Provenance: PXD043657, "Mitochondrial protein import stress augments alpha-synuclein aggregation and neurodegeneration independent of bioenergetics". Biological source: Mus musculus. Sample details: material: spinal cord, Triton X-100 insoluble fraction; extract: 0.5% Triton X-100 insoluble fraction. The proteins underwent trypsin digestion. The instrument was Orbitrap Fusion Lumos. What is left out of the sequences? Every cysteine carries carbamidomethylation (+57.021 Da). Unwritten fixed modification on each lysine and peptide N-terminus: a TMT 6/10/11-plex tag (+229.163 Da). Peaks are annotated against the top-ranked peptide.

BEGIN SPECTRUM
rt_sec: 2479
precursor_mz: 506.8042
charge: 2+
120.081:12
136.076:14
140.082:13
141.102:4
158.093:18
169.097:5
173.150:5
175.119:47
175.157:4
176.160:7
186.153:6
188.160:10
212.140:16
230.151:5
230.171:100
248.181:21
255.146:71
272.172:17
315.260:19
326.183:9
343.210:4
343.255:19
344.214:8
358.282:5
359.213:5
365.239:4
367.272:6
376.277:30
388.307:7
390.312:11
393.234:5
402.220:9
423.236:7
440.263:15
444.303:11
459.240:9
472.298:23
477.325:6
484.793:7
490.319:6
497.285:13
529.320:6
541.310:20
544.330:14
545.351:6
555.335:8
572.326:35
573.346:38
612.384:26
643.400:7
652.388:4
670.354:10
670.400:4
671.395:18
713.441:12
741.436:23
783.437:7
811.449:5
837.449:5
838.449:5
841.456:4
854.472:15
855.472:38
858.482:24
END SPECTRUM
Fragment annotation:
| m/z | ion |
|---|---|
| 230.171 | whole tag |
| 255.146 | y2-NH3 |
| 175.119 | y1 |
| 573.346 | b3 |
| 741.436 | b5 |
| 472.298 | b2 |
| 541.310 | y5 |
| 315.260 | a1 |
| 343.255 | b1 |
| 158.093 | y1-NH3 |
| 272.172 | y2 |
| 440.263 | y4 |
| 713.441 | a5 |
| 444.303 | a2 |
| 670.354 | y6 |
| 326.183 | y3-NH3 |
| 555.335 | b3-H2O |
| 423.236 | y4-NH3 |
| 545.351 | a3 |
| 652.388 | b4-H2O |
| 670.400 | b4 |
| 343.210 | y3 |
Interpretation: IETPAPR (90%); LETPAPR (5%)
Mass alone cannot separate the I and L versions.
Mods: only the fixed ones | Calculated monoisotopic mass: 1011.5916 Da | Bond coverage: 6 of 6 | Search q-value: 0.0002 | Observed mass: 1011.594 Da